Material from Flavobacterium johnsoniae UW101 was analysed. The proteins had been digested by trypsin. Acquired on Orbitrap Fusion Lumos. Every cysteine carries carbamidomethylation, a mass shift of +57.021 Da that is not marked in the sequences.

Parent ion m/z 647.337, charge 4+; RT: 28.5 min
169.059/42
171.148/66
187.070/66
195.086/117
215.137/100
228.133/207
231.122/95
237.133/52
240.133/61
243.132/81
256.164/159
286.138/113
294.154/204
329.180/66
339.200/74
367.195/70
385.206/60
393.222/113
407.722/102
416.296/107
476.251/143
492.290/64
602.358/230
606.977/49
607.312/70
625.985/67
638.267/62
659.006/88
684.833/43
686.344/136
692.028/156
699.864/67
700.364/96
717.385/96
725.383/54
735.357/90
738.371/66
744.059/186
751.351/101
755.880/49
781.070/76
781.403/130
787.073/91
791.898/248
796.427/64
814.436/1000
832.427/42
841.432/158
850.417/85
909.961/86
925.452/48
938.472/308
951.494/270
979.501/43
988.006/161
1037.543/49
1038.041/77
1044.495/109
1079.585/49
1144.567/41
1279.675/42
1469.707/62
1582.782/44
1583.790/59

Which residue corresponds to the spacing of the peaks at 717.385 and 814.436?
The separation is 97.051, consistent with proline (P) at residue mass 97.053.

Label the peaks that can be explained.
  416.296 y3 +RLK
  602.358 y5 +AD
  717.385 y6 +D
  814.436 y7 +P
  407.722 y7++
  951.494 y8 +H
  476.251 y8++
  1079.585 y9 +K
  684.833 y11++ +CE
  1469.707 y12 +T
  735.357 y12++
  1582.782 y13 +L
  791.898 y13++
  841.432 y14++ +V
  909.961 y15++ +H
  606.977 y15+++
  938.472 y16++ +G
  625.985 y16+++
  988.006 y17++ +V
  659.006 y17+++
  1037.543 y18++ +V
  692.028 y18+++
  744.059 y20+++ +GV
  787.073 y21+++ +E
  228.133 b3 +GGL
  700.364 y6-NH3
  796.427 y7-H2O
  832.427 y14-H2O++
  979.501 y17-NH3++
  169.059 internal EG-H2O
  187.070 internal EG
  195.086 internal GH
  215.137 internal LT
  237.133 internal HV
  243.132 internal LE
  256.164 internal GVV
  286.138 internal EGV
  294.154 internal VGH
  385.206 internal EGVV
  393.222 internal VVGH
  607.312 y15+++ M+1
  1038.041 y18++ M+1
  1583.790 y13 M+1

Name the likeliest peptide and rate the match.
GGLEGVVVGHVLTCEKHPDADRLK - 99%